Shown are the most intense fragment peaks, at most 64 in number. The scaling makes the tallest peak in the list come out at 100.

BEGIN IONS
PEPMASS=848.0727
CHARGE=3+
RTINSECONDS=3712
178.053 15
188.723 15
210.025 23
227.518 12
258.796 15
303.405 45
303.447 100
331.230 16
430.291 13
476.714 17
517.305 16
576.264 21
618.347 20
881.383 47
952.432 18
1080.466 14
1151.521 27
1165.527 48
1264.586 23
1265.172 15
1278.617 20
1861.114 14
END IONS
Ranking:
* RAMTYEEAQALIDDSTETGEIAK, probability 0.90
Modified residues: none | Formula: C106H172N28O42S | Calculated monoisotopic mass: 2541.1905 Da | Explained intensity: 52% | Backbone bonds with an ion: 9 of 22 | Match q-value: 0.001 | Source protein: Exosome complex exonuclease RRP44 (Dvir\GJ23805, B4LXN5) | Protein positions: 592-614 | Observed mass: 2541.196 Da
Marked peaks: y3 at 331.23, b8++ at 476.71, y5 at 517.31, b10++ at 576.26, y6 at 618.35, b7 at 881.38, b8 at 952.43, b9 at 1080.47, b10 at 1151.52, y11 at 1165.53, b11 at 1264.59, y12 at 1278.62

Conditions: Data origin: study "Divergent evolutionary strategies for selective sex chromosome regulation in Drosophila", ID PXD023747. The sample originates from Drosophila virilis. Recorded for this sample: treatment: FLAG-only control pull-down; extract: anti-FLAG affinity purification, on-bead tryptic digest. Digest: trypsin. Instrument: Q Exactive HF (fragmentation by HCD).